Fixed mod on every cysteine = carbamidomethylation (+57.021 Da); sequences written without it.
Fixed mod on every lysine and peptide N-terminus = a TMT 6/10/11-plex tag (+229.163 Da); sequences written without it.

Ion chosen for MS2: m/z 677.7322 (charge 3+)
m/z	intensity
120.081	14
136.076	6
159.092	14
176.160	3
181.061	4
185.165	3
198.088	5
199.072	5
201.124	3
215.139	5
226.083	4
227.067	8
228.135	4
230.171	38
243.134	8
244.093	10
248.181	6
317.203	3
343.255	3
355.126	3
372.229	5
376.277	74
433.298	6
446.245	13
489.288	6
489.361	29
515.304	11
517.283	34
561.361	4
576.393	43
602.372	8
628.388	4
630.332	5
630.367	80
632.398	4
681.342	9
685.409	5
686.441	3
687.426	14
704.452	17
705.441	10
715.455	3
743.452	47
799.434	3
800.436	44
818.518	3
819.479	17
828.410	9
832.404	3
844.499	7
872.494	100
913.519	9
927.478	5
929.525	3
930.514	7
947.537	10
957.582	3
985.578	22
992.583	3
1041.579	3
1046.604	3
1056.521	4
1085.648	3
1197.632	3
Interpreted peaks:
- y1 +K, 376.28
- y2 +L, 489.36
- y3 +S, 576.39
- y4 +Q, 704.45
- y5 +D, 819.48
- y6 +Q, 947.54
- y7 +V, 1046.60
- b1 +S, 317.20
- b2 +E, 446.25
- b3 +A, 517.28
- b4 +L, 630.37
- b5 +L, 743.45
- b6 +E, 872.49
- b7 +L, 985.58
- y4-H2O, 686.44
- y4-NH3, 687.43
- y6-H2O, 929.53
- y6-NH3, 930.51
- a3, 489.29
- a4, 602.37
- a5, 715.46
- a6, 844.50
- a7, 957.58
- internal SL, 201.12
- internal LE-CO, 215.14
- internal VQ, 228.14
- internal LE, 243.13
- internal QD, 244.09
- intact tag, 230.17
Proposed peptide: SEALLELVQDQSLK (0.99)
Formula: C84[13C]8H157N19[15N]2O29
Theoretical neutral mass: 2030.1665 Da
Precursor error: +4.1 ppm
Protein match: Nesprin-1 (Syne1, Q6ZWR6)
Location: 3878-3891
Neutral mass: 2030.175 Da

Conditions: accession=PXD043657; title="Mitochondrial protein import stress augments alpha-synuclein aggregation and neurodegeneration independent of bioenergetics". Sample organism: Mus musculus. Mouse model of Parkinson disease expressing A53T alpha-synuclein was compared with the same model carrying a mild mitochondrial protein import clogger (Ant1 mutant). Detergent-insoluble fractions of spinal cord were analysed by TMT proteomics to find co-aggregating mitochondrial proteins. Sample conditions: material: spinal cord, Triton X-100 insoluble fraction; extract: 0.5% Triton X-100 insoluble fraction. Digestion was done with trypsin. Recorded on Orbitrap Fusion Lumos.